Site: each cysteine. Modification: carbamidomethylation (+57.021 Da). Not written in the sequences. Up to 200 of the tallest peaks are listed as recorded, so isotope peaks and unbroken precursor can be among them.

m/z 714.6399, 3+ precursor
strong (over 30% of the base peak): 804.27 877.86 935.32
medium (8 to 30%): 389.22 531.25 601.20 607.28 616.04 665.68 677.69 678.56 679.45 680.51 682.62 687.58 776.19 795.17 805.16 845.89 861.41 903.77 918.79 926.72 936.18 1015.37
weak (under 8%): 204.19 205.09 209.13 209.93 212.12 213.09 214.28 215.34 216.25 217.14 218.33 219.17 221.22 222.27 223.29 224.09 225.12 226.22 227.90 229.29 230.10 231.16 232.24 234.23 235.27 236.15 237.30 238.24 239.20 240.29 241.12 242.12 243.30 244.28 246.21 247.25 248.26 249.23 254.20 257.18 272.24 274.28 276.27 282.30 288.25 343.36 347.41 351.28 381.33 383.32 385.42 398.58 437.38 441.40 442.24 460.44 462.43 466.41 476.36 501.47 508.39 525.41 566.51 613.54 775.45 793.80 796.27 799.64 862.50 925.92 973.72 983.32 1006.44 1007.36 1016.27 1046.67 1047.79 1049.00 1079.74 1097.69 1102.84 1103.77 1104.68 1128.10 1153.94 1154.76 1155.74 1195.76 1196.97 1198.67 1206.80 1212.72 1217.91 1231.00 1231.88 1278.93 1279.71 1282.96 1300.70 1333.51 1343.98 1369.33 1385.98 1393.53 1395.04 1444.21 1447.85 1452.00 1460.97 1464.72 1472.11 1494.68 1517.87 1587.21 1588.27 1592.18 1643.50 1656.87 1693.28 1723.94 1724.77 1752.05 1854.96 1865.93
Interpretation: ICDFGTACDIQTHM[Oxidation]TNNK (fairly high, 95%)
Modified residues: oxidation on M14
Chemical formula: C86H136N26O32S3
Intensity explained: 37%
Cleavages seen: 7 of 17
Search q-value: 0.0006
From protein: Mitogen-activated protein kinase kinase kinase 7 (MAP3K7, O43318)
Neutral mass: 2140.898 Da
Peak annotations:
- y16^2, 935.32
- y14^2, 804.27
- y15^2, 877.86
- y17^2, 1015.37
- y16-NH3^2, 926.72
- y14-H2O^2 or y14-NH3^2, 795.17
- y7, 861.41
- b3, 389.22
- y16-H2O^2, 925.92
- y13^2, 775.45
- y7 13C, 862.50
- b2, 274.28
- y4, 476.36

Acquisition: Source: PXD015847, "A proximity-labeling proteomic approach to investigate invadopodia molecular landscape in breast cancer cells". organism=Homo sapiens. Protease used: trypsin. Acquired on LTQ Orbitrap Velos. Fragment tolerance: 0.5 m/z.